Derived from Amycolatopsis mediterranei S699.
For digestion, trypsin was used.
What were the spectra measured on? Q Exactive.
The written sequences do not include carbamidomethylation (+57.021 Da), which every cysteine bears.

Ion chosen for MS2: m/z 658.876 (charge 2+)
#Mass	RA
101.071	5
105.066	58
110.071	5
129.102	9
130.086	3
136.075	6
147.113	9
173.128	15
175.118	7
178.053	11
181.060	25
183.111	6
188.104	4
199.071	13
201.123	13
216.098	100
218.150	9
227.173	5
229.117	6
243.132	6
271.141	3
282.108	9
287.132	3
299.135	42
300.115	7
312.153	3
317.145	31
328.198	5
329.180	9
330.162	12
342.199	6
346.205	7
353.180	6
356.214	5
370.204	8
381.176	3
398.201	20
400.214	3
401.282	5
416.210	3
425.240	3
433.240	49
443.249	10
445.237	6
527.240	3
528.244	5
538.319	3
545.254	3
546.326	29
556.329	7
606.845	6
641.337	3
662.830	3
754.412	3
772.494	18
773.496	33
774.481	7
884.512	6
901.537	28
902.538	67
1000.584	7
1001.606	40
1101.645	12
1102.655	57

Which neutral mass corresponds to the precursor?
1315.737 Da, i.e. (m/z − 1.00728) × 2.

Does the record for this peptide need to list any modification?
No modifications to list.

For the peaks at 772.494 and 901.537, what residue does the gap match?
The step is 129.043; glutamate (E) has residue mass 129.043 and matches it.

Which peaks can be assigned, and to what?
| m/z | ion |
|---|---|
| 101.071 | Q immonium |
| 129.102 | y1-H2O |
| 130.086 | y1-NH3 |
| 147.113 | y1 |
| 188.104 | a2 |
| 199.071 | b2-NH3 |
| 201.123 | y2-NH3 |
| 216.098 | b2 |
| 218.150 | y2 |
| 227.173 | int(II) |
| 229.117 | int(VE) |
| 243.132 | int(EI) |
| 287.132 | int(SQA) |
| 299.135 | b3-H2O |
| 300.115 | b3-NH3 |
| 317.145 | b3 |
| 328.198 | y3-H2O |
| 329.180 | y3-NH3 |
| 342.199 | int(VEI) |
| 346.205 | y3 |
| 398.201 | b4-H2O |
| 416.210 | b4 |
| 433.240 | y4 |
| 443.249 | int(TVEI) |
| 527.240 | b5-H2O |
| 545.254 | b5 |
| 546.326 | y5 |
| 606.845 | y11-NH3++ |
| 754.412 | b7-NH3 |
| 772.494 | y7 |
| 884.512 | b8 |
| 901.537 | y8 |
| 1000.584 | y9 |
| 1101.645 | y10 |

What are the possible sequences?
SQTVEIIISQAK
Confidence in the match: near certain, 99%

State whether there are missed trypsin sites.
Missed sites: 0.

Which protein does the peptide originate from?
Dipeptide/oligopeptide ABC transporter periplasmic protein (RAM_41245, A0A9R0P5V1), residues 449 to 460.